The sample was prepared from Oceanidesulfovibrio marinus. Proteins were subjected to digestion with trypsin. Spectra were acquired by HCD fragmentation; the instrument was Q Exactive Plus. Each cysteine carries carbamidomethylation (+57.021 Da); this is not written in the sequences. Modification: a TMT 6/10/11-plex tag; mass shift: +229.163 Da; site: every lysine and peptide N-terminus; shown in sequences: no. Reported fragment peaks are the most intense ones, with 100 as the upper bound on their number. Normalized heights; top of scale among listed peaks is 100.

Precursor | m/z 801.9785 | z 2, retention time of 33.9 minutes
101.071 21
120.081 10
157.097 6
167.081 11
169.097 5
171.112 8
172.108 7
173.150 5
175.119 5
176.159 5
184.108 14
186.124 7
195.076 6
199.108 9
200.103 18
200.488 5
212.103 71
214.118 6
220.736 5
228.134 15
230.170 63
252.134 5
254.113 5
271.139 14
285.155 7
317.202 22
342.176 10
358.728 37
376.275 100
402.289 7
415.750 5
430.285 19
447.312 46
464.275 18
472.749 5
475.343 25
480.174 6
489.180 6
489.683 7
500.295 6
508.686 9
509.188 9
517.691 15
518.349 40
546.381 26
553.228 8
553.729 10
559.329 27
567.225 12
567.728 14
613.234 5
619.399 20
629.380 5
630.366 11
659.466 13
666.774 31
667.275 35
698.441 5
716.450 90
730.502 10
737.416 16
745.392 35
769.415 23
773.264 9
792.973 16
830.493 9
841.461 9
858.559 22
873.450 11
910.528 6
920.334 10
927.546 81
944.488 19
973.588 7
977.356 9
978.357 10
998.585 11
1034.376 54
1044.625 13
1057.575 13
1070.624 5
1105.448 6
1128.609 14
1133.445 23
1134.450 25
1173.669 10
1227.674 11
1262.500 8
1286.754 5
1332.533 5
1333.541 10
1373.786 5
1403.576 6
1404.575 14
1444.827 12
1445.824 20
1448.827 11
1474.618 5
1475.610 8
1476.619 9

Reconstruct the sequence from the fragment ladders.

The neutral mass of the precursor (m/z 801.9785, 2+) is 1601.942 Da.

y series read C-terminus first; origin at water plus a proton (19.018):
y1 376.275: +357.257 = K(+229.16)
y2 475.343: +99.068 = V
y3 546.381: +71.038 = A
y4 659.466: +113.085 = L/I
y5 730.502: +71.036 = A
y6 858.559: +128.057 = Q
y7 973.588: +115.029 = D
y8 1044.625: +71.037 = A
y9 1173.669: +129.044 = E
y10 1286.754: +113.085 = L/I
Step from the last y ion to MH+: 316.20 = S with the terminal +229.16

From a start of one proton (1.007), the b ions read from the N-terminal end:
b1 317.202: +316.195 = S with the terminal +229.16
b2 430.285: +113.083 = L/I
b3 559.329: +129.044 = E
b4 630.366: +71.037 = A
b5 745.392: +115.026 = D
b6 873.450: +128.058 = Q
b7 944.488: +71.038 = A
b8 1057.575: +113.087 = L/I
b9 1128.609: +71.034 = A
b10 1227.674: +99.065 = V
Last b -> MH+ - H2O (whole peptide): 357.27 = K(+229.16)

Record: peptide SIEADQALAVK, matched; mass 1601.939 Da, calculated. Telling L from I takes more than these masses.

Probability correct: 0.99
Fragment matches: {"376.275": "y1", "475.343": "y2", "546.381": "y3", "659.466": "y4", "730.502": "y5", "858.559": "y6", "973.588": "y7", "1044.625": "y8", "1173.669": "y9", "1286.754": "y10", "317.202": "b1", "430.285": "b2", "559.329": "b3", "630.366": "b4", "745.392": "b5", "873.450": "b6", "944.488": "b7", "1057.575": "b8", "1128.609": "b9", "1227.674": "b10", "402.289": "a2", "792.973": "prec-H2O++", "101.071": "imm Q", "230.170": "intact tag"}